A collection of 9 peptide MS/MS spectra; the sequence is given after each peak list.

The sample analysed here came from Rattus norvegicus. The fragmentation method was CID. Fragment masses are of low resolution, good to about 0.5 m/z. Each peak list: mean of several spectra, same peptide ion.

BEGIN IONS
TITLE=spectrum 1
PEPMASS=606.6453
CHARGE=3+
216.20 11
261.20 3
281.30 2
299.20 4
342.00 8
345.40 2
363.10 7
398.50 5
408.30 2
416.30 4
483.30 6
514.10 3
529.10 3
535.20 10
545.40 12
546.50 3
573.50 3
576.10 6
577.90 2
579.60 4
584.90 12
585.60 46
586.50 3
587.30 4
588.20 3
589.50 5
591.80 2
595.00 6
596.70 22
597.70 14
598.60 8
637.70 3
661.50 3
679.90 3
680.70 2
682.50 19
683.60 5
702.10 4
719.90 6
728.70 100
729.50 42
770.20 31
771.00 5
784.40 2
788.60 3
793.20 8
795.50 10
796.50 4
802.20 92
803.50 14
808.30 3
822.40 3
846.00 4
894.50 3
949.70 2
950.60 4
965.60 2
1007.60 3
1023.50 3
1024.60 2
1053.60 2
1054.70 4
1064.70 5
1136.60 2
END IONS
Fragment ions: 216.20 = b2, 342.00 = y5++, 416.30 = y3, 483.30 = y8++, 535.20 = y13+++, 545.40 = y4, 546.50 = y4 13C, 679.90 = y11++, 682.50 = y5, 683.60 = y5 13C, 728.70 = y12++, 795.50 = y6, 796.50 = y6 13C, 802.20 = y13++, 894.50 = y7, 965.60 = y8, 1023.50 = b9, 1024.60 = b9 13C, 1136.60 = b10
Best hit: SKM(+15.99)PYTEAVIHEIQR, 99%
Modifications: oxidation on M3; Order not fixed by the main ion series: S1-K2, Y5-E7, I13-R15

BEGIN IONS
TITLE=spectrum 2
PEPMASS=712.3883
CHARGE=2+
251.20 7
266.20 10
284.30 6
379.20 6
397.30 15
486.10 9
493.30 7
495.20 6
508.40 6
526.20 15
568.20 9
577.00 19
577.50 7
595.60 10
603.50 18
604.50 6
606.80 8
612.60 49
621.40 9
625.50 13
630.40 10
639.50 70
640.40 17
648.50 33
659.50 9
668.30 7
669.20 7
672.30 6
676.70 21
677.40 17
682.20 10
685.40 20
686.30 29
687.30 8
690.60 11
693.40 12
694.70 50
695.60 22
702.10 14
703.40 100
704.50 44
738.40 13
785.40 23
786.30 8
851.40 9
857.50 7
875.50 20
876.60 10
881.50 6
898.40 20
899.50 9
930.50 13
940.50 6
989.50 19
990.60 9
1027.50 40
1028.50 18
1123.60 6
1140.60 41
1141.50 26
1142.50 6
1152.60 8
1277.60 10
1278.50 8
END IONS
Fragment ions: 266.20 = y2-H2O, 284.30 = y2, 379.20 = y3-H2O, 397.30 = y3, 495.20 = y8++, 508.40 = y4-H2O, 526.20 = y4, 577.00 = y9++, 603.50 = y10-H2O++, 612.60 = y10++, 621.40 = y5-H2O, 639.50 = y5 or b11++, 668.30 = b6-H2O, 686.30 = b6, 687.30 = b6 13C, 703.40 = prec-H2O++, 738.40 = y6, 785.40 = b7, 786.30 = b7 13C, 857.50 = y7-H2O, 875.50 = y7, 876.60 = y7 13C, 881.50 = b8-NH3, 898.40 = b8, 899.50 = b8 13C, 989.50 = y8, 990.60 = y8 13C, 1027.50 = b9, 1028.50 = b9 13C, 1123.60 = b10-NH3, 1140.60 = b10, 1141.50 = b10 13C, 1152.60 = y9, 1277.60 = b11, 1278.50 = b11 13C
Best hit: SLAYNHVLEIHK, 99%
Modifications: none; Order not fixed by the main ion series: S1-L2

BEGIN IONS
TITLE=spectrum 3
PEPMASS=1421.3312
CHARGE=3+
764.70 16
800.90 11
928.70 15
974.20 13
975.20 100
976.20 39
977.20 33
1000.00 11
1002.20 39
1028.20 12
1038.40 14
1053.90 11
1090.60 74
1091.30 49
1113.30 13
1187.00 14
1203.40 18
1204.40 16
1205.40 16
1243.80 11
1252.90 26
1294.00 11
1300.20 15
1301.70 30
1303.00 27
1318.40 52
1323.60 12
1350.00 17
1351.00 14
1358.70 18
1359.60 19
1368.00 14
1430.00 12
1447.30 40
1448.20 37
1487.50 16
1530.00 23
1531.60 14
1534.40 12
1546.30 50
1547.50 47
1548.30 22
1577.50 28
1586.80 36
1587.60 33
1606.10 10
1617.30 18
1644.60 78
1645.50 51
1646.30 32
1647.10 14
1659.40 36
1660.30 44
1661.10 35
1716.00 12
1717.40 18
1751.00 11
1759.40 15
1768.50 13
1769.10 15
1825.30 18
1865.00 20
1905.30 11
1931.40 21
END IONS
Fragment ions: 975.20 = y8, 976.20 = y8 13C, 1203.40 = y10, 1204.40 = y10 13C, 1252.90 = b22++, 1301.70 = b23++, 1318.40 = y11, 1358.70 = b24++, 1447.30 = y12, 1448.20 = y12 13C, 1530.00 = b27++, 1546.30 = y13, 1547.50 = y13 13C, 1577.50 = b28-H2O++, 1586.80 = b28++, 1617.30 = b14, 1644.60 = b29++, 1659.40 = y14, 1660.30 = y14 13C, 1769.10 = y31++
Best hit: SFSDC(+57.02)EPDDNHLSIVTLEEAPFVIVEDIDPLTETC(+57.02)VR, 90%
Modifications: carbamidomethylation on C5 and carbamidomethylation on C35; Order not fixed by the main ion series: S1-E6, P7-I14, V15-F22, P30-R37

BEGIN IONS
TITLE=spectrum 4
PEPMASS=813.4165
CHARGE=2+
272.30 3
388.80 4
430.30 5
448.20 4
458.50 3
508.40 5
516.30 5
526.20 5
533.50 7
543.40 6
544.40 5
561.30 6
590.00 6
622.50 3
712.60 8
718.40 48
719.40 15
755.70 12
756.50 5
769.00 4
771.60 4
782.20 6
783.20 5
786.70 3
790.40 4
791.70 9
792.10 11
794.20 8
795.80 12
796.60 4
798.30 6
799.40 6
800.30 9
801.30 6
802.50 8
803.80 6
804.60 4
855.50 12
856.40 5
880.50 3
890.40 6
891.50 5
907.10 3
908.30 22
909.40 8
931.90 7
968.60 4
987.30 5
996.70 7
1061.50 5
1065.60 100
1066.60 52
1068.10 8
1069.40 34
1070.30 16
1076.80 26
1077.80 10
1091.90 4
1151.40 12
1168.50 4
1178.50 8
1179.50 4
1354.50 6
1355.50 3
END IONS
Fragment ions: 272.30 = y2, 430.30 = b4-H2O, 448.20 = b4, 543.40 = b5-H2O, 561.30 = b5, 590.00 = y9++, 718.40 = y5, 719.40 = y5 13C, 855.50 = y6, 856.40 = y6 13C, 880.50 = a8, 890.40 = b8-H2O, 908.30 = b8, 909.40 = b8 13C, 968.60 = y7, 1065.60 = y8, 1066.60 = y8 13C, 1168.50 = b10, 1178.50 = y9, 1179.50 = y9 13C
Best hit: TTNMLPLHPYWPR, 99%
Modifications: none; Order not fixed by the main ion series: T1-M4, P9-Y10, P12-R13

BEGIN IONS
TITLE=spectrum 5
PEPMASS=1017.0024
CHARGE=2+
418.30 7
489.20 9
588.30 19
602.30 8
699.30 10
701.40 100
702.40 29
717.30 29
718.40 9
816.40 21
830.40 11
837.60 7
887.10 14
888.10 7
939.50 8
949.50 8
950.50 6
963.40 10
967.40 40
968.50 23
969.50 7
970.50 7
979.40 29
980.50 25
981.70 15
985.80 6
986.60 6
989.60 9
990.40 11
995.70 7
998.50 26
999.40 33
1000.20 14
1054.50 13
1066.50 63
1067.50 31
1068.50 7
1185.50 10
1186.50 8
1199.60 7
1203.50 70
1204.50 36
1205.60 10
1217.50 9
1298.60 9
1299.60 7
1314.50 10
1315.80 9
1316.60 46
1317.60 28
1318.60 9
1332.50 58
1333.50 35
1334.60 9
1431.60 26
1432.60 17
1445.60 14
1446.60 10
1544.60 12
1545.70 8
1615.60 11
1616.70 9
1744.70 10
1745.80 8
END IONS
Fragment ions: 418.30 = y3, 489.20 = b4, 588.30 = y5, 602.30 = b5, 699.30 = b6-H2O, 701.40 = y6, 702.40 = y6 13C, 717.30 = b6, 718.40 = b6 13C, 816.40 = y7, 830.40 = b7, 837.60 = y14++, 887.10 = y15++, 939.50 = a8, 949.50 = b8-H2O, 967.40 = b8, 968.50 = b8 13C, 979.40 = y8, 1054.50 = b9, 1066.50 = y9, 1067.50 = y9 13C, 1185.50 = y10-H2O, 1199.60 = b10-H2O, 1203.50 = y10, 1204.50 = y10 13C, 1217.50 = b10, 1298.60 = y11-H2O, 1314.50 = b11-H2O, 1316.60 = y11, 1317.60 = y11 13C, 1332.50 = b11, 1333.50 = b11 13C, 1431.60 = y12, 1432.60 = y12 13C, 1445.60 = b12, 1446.60 = b12 13C, 1544.60 = y13, 1545.70 = y13 13C, 1615.60 = b14, 1616.70 = b14 13C, 1744.70 = b15, 1745.80 = b15 13C
Best hit: PYVELDLHSYDLGIENR, 99%
Modifications: none; Order not fixed by the main ion series: P1-Y2, G13-I14, N16-R17

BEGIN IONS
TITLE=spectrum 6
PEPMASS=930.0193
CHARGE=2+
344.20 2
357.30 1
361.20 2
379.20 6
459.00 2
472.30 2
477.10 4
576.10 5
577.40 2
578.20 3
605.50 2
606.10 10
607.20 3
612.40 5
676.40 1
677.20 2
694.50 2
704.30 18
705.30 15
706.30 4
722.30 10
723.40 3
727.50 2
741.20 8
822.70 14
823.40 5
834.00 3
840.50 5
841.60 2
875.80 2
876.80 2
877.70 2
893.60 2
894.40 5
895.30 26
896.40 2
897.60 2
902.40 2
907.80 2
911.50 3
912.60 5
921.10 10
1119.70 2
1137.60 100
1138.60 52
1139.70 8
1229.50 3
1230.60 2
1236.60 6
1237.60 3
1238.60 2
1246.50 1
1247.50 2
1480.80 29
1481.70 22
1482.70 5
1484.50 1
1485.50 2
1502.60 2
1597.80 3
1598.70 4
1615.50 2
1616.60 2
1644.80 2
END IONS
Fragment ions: 357.30 = y3, 361.20 = b3-H2O, 379.20 = b3, 606.10 = b5-NH3, 607.20 = b5-NH3 13C, 612.40 = y6, 704.30 = b6-H2O, 722.30 = b6, 723.40 = b6 13C, 822.70 = y15++, 823.40 = y8-NH3, 840.50 = y8, 841.60 = y8 13C, 902.40 = b8-H2O, 921.10 = prec-H2O++, 1137.60 = y11, 1138.60 = y11 13C, 1229.50 = b11-H2O, 1236.60 = y12, 1237.60 = y12 13C, 1480.80 = y14, 1481.70 = y14 13C, 1597.80 = b15-H2O, 1598.70 = b15-H2O 13C
Best hit: QSYPFVPTVLDGVVLPK, 99%
Modifications: none; Order not fixed by the main ion series: Q1-S2, P4-F5, P7-V9, L10-D11, G12-V14, L15-K17

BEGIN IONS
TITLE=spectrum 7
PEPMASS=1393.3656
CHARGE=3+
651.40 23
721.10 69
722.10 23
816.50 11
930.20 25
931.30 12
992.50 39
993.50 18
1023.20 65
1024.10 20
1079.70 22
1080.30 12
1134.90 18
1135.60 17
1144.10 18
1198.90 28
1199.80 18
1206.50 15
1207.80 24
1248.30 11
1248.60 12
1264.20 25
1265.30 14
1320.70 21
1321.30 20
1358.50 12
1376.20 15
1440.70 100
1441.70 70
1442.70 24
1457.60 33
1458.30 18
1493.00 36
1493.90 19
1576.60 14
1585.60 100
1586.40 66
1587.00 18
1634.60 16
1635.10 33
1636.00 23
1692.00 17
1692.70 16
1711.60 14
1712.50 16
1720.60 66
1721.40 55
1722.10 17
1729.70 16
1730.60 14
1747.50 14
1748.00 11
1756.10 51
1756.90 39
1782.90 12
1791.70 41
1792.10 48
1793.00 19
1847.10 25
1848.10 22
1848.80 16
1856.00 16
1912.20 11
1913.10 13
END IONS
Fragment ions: 651.40 = b6-NH3, 721.10 = y12++, 816.50 = y7, 930.20 = y16++, 992.50 = b10-NH3, 993.50 = b10-NH3 13C, 1023.20 = y18++, 1079.70 = y19++, 1206.50 = y10, 1207.80 = y21++, 1248.60 = b13-NH3, 1264.20 = y22++, 1320.70 = y23++, 1376.20 = y24-H2O++, 1440.70 = y12, 1441.70 = y12 13C, 1457.60 = y26++, 1493.00 = y27++, 1585.60 = y29++, 1635.10 = y30++, 1692.00 = y31++, 1720.60 = y32++, 1756.10 = y33++, 1791.70 = y34++, 1912.20 = y36++
Best hit: QNLLQAAGNVGQASGELLQQIGESDTDPHFQDILMQLAK, 99%
Modifications: none; Order not fixed by the main ion series: Q1-L3, L4-Q5, G11-Q12, S14-E16, G22-E23, S24-D27, P28-H29, F30-D32, I33-K39

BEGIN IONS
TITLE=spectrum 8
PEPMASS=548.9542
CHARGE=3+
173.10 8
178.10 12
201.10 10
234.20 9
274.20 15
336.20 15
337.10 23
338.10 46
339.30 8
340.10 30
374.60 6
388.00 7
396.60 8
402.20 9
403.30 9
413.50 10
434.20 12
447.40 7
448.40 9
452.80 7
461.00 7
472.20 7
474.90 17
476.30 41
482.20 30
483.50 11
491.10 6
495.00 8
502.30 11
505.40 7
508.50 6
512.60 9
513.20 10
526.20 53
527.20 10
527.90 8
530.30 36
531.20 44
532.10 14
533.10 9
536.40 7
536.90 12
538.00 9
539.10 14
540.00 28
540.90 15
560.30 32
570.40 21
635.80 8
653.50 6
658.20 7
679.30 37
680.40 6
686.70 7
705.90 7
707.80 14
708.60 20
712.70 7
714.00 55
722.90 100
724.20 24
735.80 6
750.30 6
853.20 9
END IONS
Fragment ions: 173.10 = a2, 201.10 = b2, 274.20 = y2, 340.10 = y5++, 403.30 = y3, 447.40 = y7++, 474.90 = b9-H2O++, 526.20 = b5, 527.20 = b5 13C, 560.30 = y9++, 679.30 = y5, 680.40 = y5 13C, 722.90 = y12++, 735.80 = b13++, 853.20 = b8
Best hit: SLPEVPETIEFEVR, 99%
Modifications: none; Order not fixed by the main ion series: S1-L2, P3-V5, P6-E7, E10-F11

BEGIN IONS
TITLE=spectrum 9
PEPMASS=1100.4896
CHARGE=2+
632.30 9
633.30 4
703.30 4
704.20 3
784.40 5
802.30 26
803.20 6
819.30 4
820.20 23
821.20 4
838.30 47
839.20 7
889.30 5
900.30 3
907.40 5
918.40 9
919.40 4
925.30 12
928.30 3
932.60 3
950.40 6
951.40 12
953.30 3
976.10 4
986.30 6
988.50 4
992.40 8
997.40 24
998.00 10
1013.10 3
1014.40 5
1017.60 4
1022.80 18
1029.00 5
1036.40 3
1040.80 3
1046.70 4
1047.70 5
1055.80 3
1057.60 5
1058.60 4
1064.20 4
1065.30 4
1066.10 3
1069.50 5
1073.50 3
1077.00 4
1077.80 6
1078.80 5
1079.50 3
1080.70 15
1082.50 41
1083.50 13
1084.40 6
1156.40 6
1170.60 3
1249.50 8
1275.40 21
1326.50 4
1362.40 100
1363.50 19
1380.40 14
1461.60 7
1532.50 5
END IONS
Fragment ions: 802.30 = y7-H2O, 820.20 = y7 or b8-H2O, 838.30 = b8, 839.20 = b8 13C, 907.40 = b9-H2O, 925.30 = b9, 951.40 = y8, 1249.50 = b12, 1275.40 = y11, 1362.40 = y12, 1380.40 = b13, 1461.60 = y13
Best hit: STGC(+57.02)DFAVSPNLMPM(+15.99)QQIST, 90%
Modifications: carbamidomethylation on C4 and oxidation on M15; Order not fixed by the main ion series: S1-A7, P10-L12, P14-T20